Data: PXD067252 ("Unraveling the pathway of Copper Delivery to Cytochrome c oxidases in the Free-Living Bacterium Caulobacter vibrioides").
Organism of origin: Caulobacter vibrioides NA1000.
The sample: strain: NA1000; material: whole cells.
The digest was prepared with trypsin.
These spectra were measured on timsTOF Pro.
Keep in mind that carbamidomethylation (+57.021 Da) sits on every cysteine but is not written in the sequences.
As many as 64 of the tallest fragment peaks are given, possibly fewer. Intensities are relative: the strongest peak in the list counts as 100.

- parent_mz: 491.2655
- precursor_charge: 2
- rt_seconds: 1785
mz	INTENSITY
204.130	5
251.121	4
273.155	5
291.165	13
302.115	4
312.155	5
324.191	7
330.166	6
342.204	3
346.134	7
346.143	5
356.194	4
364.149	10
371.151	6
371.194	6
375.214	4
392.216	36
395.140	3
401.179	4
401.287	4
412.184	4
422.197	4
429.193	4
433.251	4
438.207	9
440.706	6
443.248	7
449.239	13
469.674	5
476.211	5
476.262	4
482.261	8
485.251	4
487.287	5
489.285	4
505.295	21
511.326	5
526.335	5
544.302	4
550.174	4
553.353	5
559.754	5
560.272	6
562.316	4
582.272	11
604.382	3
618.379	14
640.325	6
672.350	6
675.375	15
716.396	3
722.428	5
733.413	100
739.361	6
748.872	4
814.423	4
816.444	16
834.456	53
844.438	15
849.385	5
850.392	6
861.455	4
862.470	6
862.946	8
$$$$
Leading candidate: FTDLITSGK
Match confidence: 99%
Modified residues: none
Theoretical neutral mass: 980.5179 Da
Matched intensity: 54%
Precursor neutral mass: 980.516 Da
Residues whose order the peaks leave open: G8-K9
Fragment ions: 204.13: y2; 273.16: y3-H2O; 291.17: y3; 312.16: TDL-H2O internal; 330.17: TDL internal; 342.20: DLI internal; 346.14: b3-H2O; 364.15: b3; 392.22: y4; 443.25: TDLI internal; 482.26: p-H2O++; 487.29: y5-H2O; 505.30: y5; 618.38: y6; 733.41: y7; 816.44: y8-H2O; 834.46: y8